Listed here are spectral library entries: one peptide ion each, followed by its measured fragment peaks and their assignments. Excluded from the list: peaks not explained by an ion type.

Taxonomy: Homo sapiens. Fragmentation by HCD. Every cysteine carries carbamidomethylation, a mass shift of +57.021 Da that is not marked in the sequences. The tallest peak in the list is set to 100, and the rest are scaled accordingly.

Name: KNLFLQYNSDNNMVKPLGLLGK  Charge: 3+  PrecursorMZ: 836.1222
697.462:100 y7;129.103:63 y1-H2O;204.135:41 y2;825.557:39 y8;924.627:28 y9;317.219:23 y3;
881.963:19 y16(2+);616.385:19 b5;503.299:17 b4;487.327:17 y5;830.448:17 p-NH3(3+);744.443:16 b6;
1002.534:16 y18(2+);381.251:15 internal PLGL;147.113:15 y1;494.332:14 internal PLGLL;375.202:14 internal NLF;937.481:13 y17-NH3(2+);
120.081:13 imm(F);226.119:13 b2-NH3;243.145:12 b2;1055.668:11 y10;800.434:11 y15(2+);1076.068:11 y19(2+);
356.230:10 b3;268.165:10 internal PLG;338.219:10 b3-H2O;642.379:9 y12(2+);945.998:9 y17(2+);186.124:9 y2-H2O;
136.076:9 imm(Y);907.512:8 b7;130.087:8 y1-NH3;242.150:8 internal LQ;200.140:8 internal NL-CO;374.243:7 internal LFL;
1223.605:7 b10;717.833:7 b12-NH3(2+);339.204:7 b3-NH3;1681.817:6 b14;389.219:6 internal FLQ;1189.635:6 y21(2+);
228.135:6 internal NL;1283.757:6 y12;1021.549:6 b8
Confidence: very high

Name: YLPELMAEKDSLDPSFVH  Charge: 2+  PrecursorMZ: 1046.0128
586.299:100 y5;156.077:57 y1;907.933:55 y16(2+);1505.717:26 b13;227.102:25 internal PE;255.145:24 y2;
340.188:21 internal LPE;110.072:19 imm(H);1344.642:17 y12;249.160:15 a2;431.229:15 internal PSFV;136.075:14 imm(Y);
1144.569:11 y10;901.443:10 y8;332.159:9 internal PSF;277.155:5 b2;471.225:5 internal PELM;701.317:5 y6;
1475.681:5 y13;542.265:5 internal PELMA;1190.563:4 b10;568.284:4 y5-H2O;199.107:4 internal PE-CO;1016.462:4 y9;
616.335:4 b5;671.305:4 internal PELMAE;314.149:3 internal PSF-H2O;244.129:2 internal KD;120.080:2 imm(F)
Confidence: very high